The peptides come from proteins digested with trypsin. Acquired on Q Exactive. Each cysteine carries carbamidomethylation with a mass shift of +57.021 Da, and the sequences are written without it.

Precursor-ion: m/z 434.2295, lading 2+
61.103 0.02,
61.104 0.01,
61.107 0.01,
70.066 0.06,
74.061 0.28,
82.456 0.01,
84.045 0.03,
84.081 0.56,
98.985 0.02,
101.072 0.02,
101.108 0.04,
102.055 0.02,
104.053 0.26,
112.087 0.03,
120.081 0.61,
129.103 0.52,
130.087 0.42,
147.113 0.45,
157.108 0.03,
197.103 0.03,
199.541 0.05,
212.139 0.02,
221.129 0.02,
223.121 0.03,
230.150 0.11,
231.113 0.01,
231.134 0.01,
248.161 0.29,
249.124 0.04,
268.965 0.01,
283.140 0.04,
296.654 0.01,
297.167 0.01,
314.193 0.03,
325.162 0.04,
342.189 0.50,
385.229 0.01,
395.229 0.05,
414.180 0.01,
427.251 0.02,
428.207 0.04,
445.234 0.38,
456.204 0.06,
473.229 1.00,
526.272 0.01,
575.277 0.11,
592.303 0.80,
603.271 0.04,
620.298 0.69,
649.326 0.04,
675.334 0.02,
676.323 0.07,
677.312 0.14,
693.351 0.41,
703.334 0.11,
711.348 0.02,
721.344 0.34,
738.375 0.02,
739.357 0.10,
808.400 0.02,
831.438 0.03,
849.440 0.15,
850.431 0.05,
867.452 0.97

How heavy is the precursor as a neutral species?
It comes to 866.444 Da, via (m/z − 1.00728) × 2.

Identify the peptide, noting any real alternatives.
RGQMFTK (firm)

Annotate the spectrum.
imm T 74.06, imm Q-NH3 84.05, imm K-NH3 84.08, imm Q 101.07, imm K 101.11, imm M 104.05, imm R-NH3 112.09, imm F 120.08, y1-H2O 129.10, y1-NH3 130.09, y1 147.11, b2-NH3 197.10, int FT-CO 221.13, y2-H2O 230.15, int FT-H2O 231.11, y2-NH3 231.13, y2 248.16, int FT 249.12, a3 314.19, b3-NH3 325.16, b3 342.19, y3 395.23, a4 445.23, b4-NH3 456.20, b4 473.23, y4 526.27, a5 592.30, b5-NH3 603.27, b5 620.30, a6 693.35, b6-H2O 703.33, y6 711.35, b6 721.34, parent 867.45